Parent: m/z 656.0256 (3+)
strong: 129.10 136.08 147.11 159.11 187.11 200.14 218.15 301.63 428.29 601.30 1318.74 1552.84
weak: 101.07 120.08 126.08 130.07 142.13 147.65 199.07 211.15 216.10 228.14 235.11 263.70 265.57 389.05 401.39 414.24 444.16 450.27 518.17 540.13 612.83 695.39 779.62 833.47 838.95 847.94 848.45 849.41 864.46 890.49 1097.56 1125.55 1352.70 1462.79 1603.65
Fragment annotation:
- 101.07: imm Q
- 129.10: y1-H2O
- 136.08: imm Y
- 147.11: y1
- 159.11: a2
- 187.11: b2
- 200.14: y2-H2O
- 211.15: internal IP
- 216.10: internal QS
- 218.15: y2
- 228.14: internal NL
- 235.11: internal YA
- 414.24: b4
- 428.29: y4
- 695.39: y13++
- 833.47: y15++
- 890.49: y16++
- 1318.74: y12
- 1552.84: y14
Match: SVNLYAGELQSQLIPLAK, carrying a sodium ion in place of a proton (+21.982 Da) at an undetermined site - tentative, 40% / anything else - tentative, 60%

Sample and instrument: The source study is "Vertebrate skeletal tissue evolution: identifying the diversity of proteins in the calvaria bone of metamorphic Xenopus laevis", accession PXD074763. Taxon: Xenopus laevis. Recorded for this sample: material: calvaria bone (frontoparietal); time: stage NF60 (metamorphic tadpole). Protein cleavage by trypsin. Instrument of acquisition: Q Exactive HF-X. The peak lists were processed by MaxQuant, which moves fragments of known charge to their 1+ m/z.